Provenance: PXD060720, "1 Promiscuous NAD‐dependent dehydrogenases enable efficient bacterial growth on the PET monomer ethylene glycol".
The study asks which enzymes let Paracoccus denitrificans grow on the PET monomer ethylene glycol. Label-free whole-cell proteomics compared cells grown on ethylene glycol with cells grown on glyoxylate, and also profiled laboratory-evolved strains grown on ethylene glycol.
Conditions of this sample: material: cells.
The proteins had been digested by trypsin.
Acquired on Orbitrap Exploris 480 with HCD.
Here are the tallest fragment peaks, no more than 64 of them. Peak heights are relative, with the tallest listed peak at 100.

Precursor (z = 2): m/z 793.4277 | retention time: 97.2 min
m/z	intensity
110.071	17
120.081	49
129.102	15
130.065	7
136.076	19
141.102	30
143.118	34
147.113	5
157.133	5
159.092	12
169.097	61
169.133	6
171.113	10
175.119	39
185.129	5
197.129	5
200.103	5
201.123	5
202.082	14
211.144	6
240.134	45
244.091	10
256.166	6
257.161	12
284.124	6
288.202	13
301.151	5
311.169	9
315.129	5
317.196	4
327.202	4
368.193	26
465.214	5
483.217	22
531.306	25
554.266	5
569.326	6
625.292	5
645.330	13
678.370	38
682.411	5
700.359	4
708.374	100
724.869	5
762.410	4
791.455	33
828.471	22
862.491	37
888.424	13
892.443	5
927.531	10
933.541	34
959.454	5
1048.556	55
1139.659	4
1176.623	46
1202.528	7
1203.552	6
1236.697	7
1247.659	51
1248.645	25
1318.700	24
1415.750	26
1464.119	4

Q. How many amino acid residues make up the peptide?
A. Peptide length = 15 residues.

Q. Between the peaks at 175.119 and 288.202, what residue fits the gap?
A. The residue matching the gap of 113.083 is leucine or isoleucine (L/I), residue mass 113.084.

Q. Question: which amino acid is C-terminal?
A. R, that is, arginine.

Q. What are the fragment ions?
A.
mz,ion
175.119,y1
288.202,y2
531.306,y4
678.370,y5
791.455,y6
862.491,y7
1048.556,y9
1176.623,y10
1247.659,y11
1318.700,y12
1415.750,y13
708.374,y13^2+
171.113,b2
143.118,a2
141.102,internal PA-28
157.133,internal AL-28
169.097,internal PA
169.133,internal VP-28
185.129,internal AL
197.129,internal VP
200.103,internal AQ
240.134,internal PAA
244.091,internal QD
256.166,internal AAL
315.129,internal AQD
368.193,internal PAAQ
483.217,internal PAAQD
120.081,imm F
159.092,imm W

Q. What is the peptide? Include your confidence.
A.
1. AVPAAQDAALFGWLR: secure, 99%

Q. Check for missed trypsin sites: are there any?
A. The peptide contains none.